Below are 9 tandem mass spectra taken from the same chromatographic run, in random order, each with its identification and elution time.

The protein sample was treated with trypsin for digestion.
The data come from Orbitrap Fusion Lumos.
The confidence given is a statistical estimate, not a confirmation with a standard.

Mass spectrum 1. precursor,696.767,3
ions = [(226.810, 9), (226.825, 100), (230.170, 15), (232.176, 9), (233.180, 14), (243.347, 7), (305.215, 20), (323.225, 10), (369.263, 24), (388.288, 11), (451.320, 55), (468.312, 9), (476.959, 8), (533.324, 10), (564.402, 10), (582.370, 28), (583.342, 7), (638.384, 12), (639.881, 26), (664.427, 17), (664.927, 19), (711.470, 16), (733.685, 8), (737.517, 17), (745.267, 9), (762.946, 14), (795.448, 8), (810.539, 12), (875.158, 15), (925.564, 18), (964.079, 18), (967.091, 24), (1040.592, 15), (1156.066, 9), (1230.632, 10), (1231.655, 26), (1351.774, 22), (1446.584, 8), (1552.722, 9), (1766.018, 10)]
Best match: (tmtpro)-K(tmtpro)PTLN(deam)DVFLK(tmtpro), probability 99%
Annotation:
451.32	y1
564.40	y2
711.47	y3
810.54	y4
925.56	y5
1040.59	y6
1351.77	y9
737.52	b1
369.26	b1 2+
468.31	b3 2+
582.37	b5 2+
639.88	b6 2+
762.95	b8 2+
305.22	whole tag
Recorded at 74.5 min

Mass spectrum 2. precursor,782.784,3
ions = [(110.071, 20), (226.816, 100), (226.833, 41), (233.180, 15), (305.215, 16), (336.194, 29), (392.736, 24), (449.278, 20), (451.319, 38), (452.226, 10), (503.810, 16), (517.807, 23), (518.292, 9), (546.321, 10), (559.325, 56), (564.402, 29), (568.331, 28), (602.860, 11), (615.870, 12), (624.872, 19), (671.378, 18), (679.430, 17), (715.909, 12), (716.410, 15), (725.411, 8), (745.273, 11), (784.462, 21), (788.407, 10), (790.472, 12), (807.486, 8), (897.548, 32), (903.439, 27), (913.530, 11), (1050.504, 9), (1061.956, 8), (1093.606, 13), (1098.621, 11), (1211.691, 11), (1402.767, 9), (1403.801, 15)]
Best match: (tmtpro)-TGHALLHTLYQQN(deam)LK(tmtpro), probability 98%
Annotation:
451.32	y1
564.40	y2
679.43	y3
807.49	y4
1098.62	y6
1211.69	y7
725.41	y9 2+
671.38	b4
336.19	b4 2+
784.46	b5
392.74	b5 2+
897.55	b6
449.28	b6 2+
517.81	b7 2+
568.33	b8 2+
624.87	b9 2+
790.47	y4-NH3
559.33	b8-H2O 2+
615.87	b9-H2O 2+
110.07	imm H
305.22	whole tag
Recorded at 62.4 min

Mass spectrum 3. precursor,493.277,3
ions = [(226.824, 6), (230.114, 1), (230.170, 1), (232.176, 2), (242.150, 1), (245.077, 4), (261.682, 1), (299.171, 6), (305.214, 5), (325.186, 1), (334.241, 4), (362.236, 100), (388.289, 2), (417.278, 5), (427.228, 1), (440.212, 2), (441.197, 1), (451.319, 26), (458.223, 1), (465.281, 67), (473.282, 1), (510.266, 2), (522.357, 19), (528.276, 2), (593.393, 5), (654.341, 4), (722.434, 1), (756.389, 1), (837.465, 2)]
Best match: NAIQTLDEAAK(tmtpro), probability 99%
Annotation:
451.32	y1
522.36	y2
261.68	y2 2+
593.39	y3
722.43	y4
837.47	y5
299.17	b3
427.23	b4
528.28	b5
756.39	b7
510.27	b5-H2O
458.22	QTLD internal
305.21	whole tag
Recorded at 55.5 min

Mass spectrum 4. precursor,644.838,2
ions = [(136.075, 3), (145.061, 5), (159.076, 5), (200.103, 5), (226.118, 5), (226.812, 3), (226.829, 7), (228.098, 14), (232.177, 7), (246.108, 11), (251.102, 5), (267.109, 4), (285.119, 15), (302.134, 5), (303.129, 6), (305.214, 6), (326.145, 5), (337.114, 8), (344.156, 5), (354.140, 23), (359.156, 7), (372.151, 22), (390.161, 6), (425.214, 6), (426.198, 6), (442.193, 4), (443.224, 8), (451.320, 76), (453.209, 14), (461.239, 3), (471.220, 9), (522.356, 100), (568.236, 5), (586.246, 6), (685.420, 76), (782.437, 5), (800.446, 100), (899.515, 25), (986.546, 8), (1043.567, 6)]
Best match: SGTGSVDYAK(tmtpro), probability 99%
Annotation:
451.32	y1
522.36	y2
685.42	y3
800.45	y4
899.52	y5
986.55	y6
1043.57	y7
145.06	b2
246.11	b3
303.13	b4
390.16	b5
782.44	y4-H2O
228.10	b3-H2O
285.12	b4-H2O
372.15	b5-H2O
471.22	b6-H2O
586.25	b7-H2O
159.08	GT internal
302.13	SVD internal
359.16	GSVD internal
136.08	imm Y
305.21	whole tag
Recorded at 36.3 min

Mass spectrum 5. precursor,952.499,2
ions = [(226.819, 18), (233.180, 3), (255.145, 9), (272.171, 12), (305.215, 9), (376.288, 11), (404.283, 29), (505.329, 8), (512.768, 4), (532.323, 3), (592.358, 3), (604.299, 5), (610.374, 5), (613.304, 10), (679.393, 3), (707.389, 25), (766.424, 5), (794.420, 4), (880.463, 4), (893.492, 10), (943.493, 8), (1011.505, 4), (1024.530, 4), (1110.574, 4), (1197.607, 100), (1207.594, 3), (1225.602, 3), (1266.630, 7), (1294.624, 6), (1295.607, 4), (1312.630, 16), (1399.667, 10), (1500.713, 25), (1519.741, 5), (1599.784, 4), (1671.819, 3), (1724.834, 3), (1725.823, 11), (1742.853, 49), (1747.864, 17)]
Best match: (tmtpro)-VTSN(deam)SVMNSFFIPR, probability 99%
Annotation:
272.17	y2
532.32	y4
679.39	y5
766.42	y6
880.46	y7
1011.51	y8
1110.57	y9
1197.61	y10
1312.63	y11
1399.67	y12
1500.71	y13
404.28	b1
505.33	b2
592.36	b3
707.39	b4
794.42	b5
893.49	b6
1024.53	b7
1225.60	b9
1519.74	b11
255.15	y2-NH3
1294.62	y11-H2O
1295.61	y11-NH3
1207.59	b9-H2O
376.29	a1
943.49	precursor-H2O 2+
305.22	whole tag
Recorded at 84.5 min

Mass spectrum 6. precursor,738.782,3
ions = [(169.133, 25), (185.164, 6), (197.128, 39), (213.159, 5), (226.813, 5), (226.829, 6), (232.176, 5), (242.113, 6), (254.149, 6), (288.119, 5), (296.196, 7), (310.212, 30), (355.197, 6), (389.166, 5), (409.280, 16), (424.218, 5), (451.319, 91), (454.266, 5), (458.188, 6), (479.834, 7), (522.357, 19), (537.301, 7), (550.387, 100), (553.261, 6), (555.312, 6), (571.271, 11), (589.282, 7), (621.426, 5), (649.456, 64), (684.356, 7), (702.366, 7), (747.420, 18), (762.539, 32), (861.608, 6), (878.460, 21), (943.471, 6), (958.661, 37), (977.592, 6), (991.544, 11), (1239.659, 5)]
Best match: TSAESILTTGPVVPVIVVK(tmtpro), probability 99%
Annotation:
451.32	y1
550.39	y2
649.46	y3
762.54	y4
861.61	y5
958.66	y6
479.83	y6 2+
389.17	b4
589.28	b6
702.37	b7
242.11	b3-H2O
458.19	b5-H2O
571.27	b6-H2O
684.36	b7-H2O
943.47	b10-H2O
169.13	PV-CO internal
185.16	VI-CO internal
197.13	PV internal
213.16	VI internal
254.15	GPV internal
288.12	SAE internal
296.20	PVV internal
310.21	PVI internal
355.20	TGPV internal
409.28	VPVI internal
Recorded at 87.0 min

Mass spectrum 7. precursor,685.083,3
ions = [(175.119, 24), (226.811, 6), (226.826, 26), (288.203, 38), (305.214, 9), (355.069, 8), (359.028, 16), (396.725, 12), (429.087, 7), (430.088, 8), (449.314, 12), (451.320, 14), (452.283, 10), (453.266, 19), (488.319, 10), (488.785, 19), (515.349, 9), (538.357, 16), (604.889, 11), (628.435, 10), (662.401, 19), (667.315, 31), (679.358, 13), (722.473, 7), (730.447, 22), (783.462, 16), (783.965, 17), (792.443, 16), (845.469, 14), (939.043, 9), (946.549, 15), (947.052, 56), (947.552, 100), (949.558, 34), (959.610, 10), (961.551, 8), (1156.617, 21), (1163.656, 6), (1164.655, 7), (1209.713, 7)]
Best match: (tmtpro)-PILLRPVDDLELTVR, probability 99%
Annotation:
175.12	y1
488.32	y4
730.45	y6
845.47	y7
1156.62	y10
515.35	b2
628.44	b3
449.31	b5 2+
604.89	b8 2+
662.40	b9 2+
783.46	b11 2+
305.21	whole tag
783.97	b11 2+ isotope
Recorded at 84.8 min

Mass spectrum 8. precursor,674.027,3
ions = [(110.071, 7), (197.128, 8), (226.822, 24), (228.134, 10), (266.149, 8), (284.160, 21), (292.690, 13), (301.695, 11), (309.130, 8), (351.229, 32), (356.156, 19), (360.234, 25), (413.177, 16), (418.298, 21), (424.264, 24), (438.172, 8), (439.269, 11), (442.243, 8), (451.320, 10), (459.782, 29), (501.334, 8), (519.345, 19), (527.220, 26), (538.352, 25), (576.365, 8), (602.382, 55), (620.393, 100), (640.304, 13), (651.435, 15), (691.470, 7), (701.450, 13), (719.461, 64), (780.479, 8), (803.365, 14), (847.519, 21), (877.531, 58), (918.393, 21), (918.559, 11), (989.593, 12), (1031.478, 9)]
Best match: (tmtpro)-ITTVQAAIDYINGHQ(deam)A, probability 95%
Annotation:
356.16	y3
413.18	y4
527.22	y5
640.30	y6
803.37	y7
918.39	y8
1031.48	y9
418.30	b1
519.35	b2
620.39	b3
719.46	b4
847.52	b5
918.56	b6
989.59	b7
501.33	b2-H2O
602.38	b3-H2O
701.45	b4-H2O
691.47	a4
228.13	VQ internal
309.13	NGH internal
438.17	NGHQ(deam) internal
110.07	imm H
Recorded at 87.5 min

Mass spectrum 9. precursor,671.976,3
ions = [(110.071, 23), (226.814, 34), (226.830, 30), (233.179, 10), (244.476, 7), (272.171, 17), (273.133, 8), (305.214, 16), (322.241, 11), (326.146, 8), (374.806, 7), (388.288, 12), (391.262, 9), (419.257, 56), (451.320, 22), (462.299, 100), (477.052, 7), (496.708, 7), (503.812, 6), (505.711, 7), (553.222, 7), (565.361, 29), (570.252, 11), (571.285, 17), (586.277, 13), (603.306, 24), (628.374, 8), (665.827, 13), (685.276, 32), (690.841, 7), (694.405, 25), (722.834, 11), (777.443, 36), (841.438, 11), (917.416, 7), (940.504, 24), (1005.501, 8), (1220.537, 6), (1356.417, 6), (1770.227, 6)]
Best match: (tmtpro)-NC(triox)DTSHYM(ox)ENK(tmtpro), probability 90%
Annotation:
451.32	y1
565.36	y2
694.41	y3
841.44	y4
571.29	y6 2+
722.83	y9 2+
419.26	b1
570.25	b2
685.28	b3
505.71	b6 2+
777.44	y4-CH4SO
940.50	y5-CH4SO
690.84	y9-CH4SO 2+
553.22	b2-NH3
496.71	b6-H2O 2+
391.26	a1
326.15	TSH internal
110.07	imm H
305.21	whole tag
Recorded at 35.8 min